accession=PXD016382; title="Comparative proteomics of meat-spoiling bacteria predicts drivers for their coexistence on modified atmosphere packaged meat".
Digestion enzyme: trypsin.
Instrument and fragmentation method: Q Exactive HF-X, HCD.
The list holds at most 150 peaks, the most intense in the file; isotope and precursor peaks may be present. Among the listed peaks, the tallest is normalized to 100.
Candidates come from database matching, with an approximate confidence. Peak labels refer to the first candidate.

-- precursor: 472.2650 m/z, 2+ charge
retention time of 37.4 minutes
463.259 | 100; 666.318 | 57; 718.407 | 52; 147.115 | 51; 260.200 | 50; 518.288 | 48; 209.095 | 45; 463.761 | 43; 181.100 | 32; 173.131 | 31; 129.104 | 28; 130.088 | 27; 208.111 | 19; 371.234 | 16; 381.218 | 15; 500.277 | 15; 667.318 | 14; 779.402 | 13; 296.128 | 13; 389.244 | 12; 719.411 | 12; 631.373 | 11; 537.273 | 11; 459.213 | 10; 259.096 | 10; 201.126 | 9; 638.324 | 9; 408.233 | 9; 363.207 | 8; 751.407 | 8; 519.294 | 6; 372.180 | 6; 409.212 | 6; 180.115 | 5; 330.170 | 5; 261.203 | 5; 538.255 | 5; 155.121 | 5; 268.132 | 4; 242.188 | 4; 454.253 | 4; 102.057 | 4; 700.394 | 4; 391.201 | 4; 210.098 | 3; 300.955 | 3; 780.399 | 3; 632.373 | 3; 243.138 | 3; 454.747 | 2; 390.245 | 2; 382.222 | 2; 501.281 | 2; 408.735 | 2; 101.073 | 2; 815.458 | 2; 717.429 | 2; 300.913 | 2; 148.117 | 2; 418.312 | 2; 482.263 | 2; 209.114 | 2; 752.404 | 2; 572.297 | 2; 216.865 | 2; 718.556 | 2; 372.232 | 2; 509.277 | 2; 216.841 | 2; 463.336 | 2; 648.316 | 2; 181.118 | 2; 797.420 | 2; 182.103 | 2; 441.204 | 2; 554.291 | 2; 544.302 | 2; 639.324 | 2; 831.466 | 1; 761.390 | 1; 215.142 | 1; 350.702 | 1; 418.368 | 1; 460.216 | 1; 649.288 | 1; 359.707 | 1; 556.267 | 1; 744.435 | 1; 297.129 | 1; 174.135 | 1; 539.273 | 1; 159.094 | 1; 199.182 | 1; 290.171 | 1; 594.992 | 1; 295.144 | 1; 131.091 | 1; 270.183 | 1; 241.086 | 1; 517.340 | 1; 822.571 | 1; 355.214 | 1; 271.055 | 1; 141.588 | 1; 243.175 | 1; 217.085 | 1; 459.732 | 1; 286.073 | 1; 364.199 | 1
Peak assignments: 101.073: a1, 102.057: imm(E), 129.104: y1-18, 130.088: y1-17, 131.091: y1-17 iso1, 147.115: y1, 148.117: y1 iso1, 173.131: internal SL-28, 174.135: internal SL-28 iso1, 201.126: internal SL, 208.111: b2-18, 209.095: b2-17, 209.114: b2-18 iso1, 210.098: b2-17 iso1, 215.142: internal LE-28, 241.086: internal EE-18, 242.188: y2-18, 243.138: internal LE, 243.175: y2-17, 259.096: internal EE, 260.200: y2, 261.203: y2 iso1, 295.144: b3-18, 296.128: b3-17, 297.129: b3-17 iso1, 330.170: internal SLE, 350.702: y6-18^2, 359.707: y6^2, 371.234: y3-18, 372.180: internal LEE, 389.244: y3, 390.245: y3 iso1, 408.233: y7^2, 408.735: y7^2 iso1, 409.212: b4-17, 459.213: internal SLEE, 460.216: internal SLEE iso1, 463.259: precursor-18^2, 463.761: precursor-18^2 iso1, 500.277: y4-18, 501.281: y4-18 iso1, 518.288: y4, 519.294: y4 iso1, 537.273: b5-18, 538.255: b5-17, 556.267: internal PSLEE, 631.373: y5, 632.373: y5 iso1, 666.318: b6-18, 667.318: b6-18 iso1, 700.394: y6-18, 718.407: y6, 719.411: y6 iso1, 779.402: b7-18, 780.399: b7-18 iso1, 797.420: b7, 815.458: y7
Best hit: QPSLEEIK
Confidence: 0.99
Mods: none; Calculated mass: 942.5022 Da; Error: +14.0 ppm; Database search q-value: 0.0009; From protein: Aldehyde-alcohol dehydrogenase (adhE, A0AB35G039); Neutral mass: 942.515 Da